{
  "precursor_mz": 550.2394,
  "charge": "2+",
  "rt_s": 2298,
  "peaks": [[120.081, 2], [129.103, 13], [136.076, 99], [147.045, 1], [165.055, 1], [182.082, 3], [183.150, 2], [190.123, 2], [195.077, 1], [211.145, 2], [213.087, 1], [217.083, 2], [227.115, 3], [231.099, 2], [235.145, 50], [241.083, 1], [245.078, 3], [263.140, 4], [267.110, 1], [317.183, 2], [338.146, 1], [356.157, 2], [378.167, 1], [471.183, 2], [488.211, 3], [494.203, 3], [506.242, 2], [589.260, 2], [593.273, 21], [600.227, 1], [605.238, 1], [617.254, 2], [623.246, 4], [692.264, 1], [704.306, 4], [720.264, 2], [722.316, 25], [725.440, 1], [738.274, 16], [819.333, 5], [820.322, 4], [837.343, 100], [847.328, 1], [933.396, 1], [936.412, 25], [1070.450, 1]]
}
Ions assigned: y4 506.242, y5 593.273, y6 722.316, y7 837.343, y8 936.412, b2 263.140, b3 378.167, y6-H2O 704.306, y7-H2O 819.333, y7-NH3 820.322, a2 235.145, ES internal 217.083, DE internal 245.078, DESR internal 488.211, immonium Y 136.076
Proposed sequence: YVDESRECV 0.99
Mods: none | Monoisotopic mass: 1098.4652 Da | Precursor mass error: -0.8 ppm | Bonds covered: 5 of 8 | Source protein: Integrin beta-2 (ITGB2, P05107) | Species: Homo sapiens | Measured neutral mass: 1098.464 Da | Stretches of unproven order: R6-V9

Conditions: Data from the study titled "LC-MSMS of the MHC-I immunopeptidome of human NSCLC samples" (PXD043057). Species of origin: Homo sapiens. Sample details: material: lung tumor tissue; clinical group: non-small cell lung carcinoma; extract: MHC class I immunoprecipitation (W6/32), eluted peptides. There was no protease digestion in this experiment. Measured on orbitrap.